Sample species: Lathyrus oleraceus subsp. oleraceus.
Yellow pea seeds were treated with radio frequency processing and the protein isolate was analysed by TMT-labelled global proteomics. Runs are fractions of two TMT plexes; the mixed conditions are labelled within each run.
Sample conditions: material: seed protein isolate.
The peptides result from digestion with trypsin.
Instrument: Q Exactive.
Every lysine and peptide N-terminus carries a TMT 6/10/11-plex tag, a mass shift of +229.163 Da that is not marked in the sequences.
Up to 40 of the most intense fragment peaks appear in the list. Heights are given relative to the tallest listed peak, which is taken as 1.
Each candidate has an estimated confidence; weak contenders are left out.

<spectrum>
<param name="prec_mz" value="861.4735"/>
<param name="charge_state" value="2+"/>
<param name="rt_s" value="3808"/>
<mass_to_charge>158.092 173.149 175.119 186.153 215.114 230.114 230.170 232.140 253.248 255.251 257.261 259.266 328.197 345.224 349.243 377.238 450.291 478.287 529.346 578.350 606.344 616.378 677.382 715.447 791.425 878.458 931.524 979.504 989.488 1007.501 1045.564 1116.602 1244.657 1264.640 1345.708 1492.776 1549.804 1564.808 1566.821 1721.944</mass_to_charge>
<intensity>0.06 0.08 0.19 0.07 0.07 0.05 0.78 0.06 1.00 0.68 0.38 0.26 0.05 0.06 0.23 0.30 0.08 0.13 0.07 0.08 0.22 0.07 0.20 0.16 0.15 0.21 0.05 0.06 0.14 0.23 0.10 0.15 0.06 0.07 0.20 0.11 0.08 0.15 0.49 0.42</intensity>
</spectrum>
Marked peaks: 175.119 (y1+); 232.140 (y2+); 345.224 (y3+); 529.346 (y5+); 616.378 (y6+); 715.447 (y7+); 931.524 (y9+); 1045.564 (y10+); 1116.602 (y11+); 1244.657 (y12+); 1345.708 (y13+); 377.238 (b1+); 478.287 (b2+); 606.344 (b3+); 677.382 (b4+); 791.425 (b5+); 878.458 (b6+); 1007.501 (b7+); 1264.640 (b10+); 158.092 (y1-NH3+); 215.114 (y2-NH3+); 328.197 (y3-NH3+); 989.488 (b7-H2O+); 349.243 (a1+); 450.291 (a2+); 578.350 (a3+); 979.504 (a7+); 1721.944 (prec+); 230.114 (internal TQ); 230.170 (whole tag)
Proposed peptide: FTQANSEVSALLGR - 99%
Formula: C72[13C]4H125N20[15N]O24
Calculated mass: 1720.9311 Da